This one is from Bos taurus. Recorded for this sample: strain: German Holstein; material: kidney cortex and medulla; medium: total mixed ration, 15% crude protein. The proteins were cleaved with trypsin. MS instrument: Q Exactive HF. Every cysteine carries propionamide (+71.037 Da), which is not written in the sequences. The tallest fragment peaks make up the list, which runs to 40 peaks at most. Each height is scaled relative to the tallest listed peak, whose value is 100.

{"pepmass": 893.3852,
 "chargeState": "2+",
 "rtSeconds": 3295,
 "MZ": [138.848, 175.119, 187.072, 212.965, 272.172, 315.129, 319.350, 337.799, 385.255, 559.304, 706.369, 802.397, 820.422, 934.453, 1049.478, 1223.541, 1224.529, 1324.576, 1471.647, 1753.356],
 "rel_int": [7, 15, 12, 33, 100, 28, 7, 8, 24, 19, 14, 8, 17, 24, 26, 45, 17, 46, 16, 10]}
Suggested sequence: ADQFTCDNNFCIPR
Assignment confidence: confident, 99%
Competing matches: none found
Modified residues: only the fixed ones | Theoretical neutral mass: 1784.7610 Da | Mass error: -2.9 ppm | Intensity explained: 81% | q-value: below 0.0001 | Neutral mass: 1784.756 Da
Annotated peaks: 175.119 -> y1, 272.172 -> y2, 385.255 -> y3, 559.304 -> y4, 706.369 -> y5, 820.422 -> y6, 934.453 -> y7, 1049.478 -> y8, 1223.541 -> y9, 1324.576 -> y10, 1471.647 -> y11, 187.072 -> b2, 315.129 -> b3